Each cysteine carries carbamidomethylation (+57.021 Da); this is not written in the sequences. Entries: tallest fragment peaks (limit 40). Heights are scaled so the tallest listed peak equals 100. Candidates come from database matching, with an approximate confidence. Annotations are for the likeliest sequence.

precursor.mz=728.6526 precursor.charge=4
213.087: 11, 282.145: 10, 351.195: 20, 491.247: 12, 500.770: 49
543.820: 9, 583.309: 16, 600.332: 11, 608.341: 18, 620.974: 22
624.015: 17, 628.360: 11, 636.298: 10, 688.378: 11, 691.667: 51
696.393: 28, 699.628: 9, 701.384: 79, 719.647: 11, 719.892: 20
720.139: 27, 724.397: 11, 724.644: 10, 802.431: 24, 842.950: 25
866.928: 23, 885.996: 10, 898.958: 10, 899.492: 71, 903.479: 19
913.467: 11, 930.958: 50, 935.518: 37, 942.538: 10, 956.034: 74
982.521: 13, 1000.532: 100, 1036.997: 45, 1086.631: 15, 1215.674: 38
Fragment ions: 491.247 (y4), 701.384 (y6 +PI), 351.195 (y6(2+)), 802.431 (y7 +T), 903.479 (y8 +T), 1000.532 (y9 +P), 500.770 (y9(2+)), 688.378 (b6), 1086.631 (b10), 543.820 (b10(2+)), 1215.674 (b11 +E), 608.341 (b11(2+)), 842.950 (b15(2+)), 899.492 (b16(2+) +I), 956.034 (b17(2+) +L), 982.521 (y9-H2O), 213.087 (int. PD), 583.309 (int. PKDEI), 696.393 (int. PKDEIL)
Peptide: KPLPDHVSIVEPKDEILPTTPISEQK as its M+1 isotope [90%]
Modifications: none
Chemical formula: C131H216N32O42
Monoisotopic mass: 2909.5750 Da
Precursor neutral mass: 2910.581 Da (M+1 peak)
Residues whose order the peaks leave open: K1-H6, V7-V10, P12-E15, P21-I22, S23-K26

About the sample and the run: enzyme=trypsin. Data acquired on Orbitrap Fusion Lumos.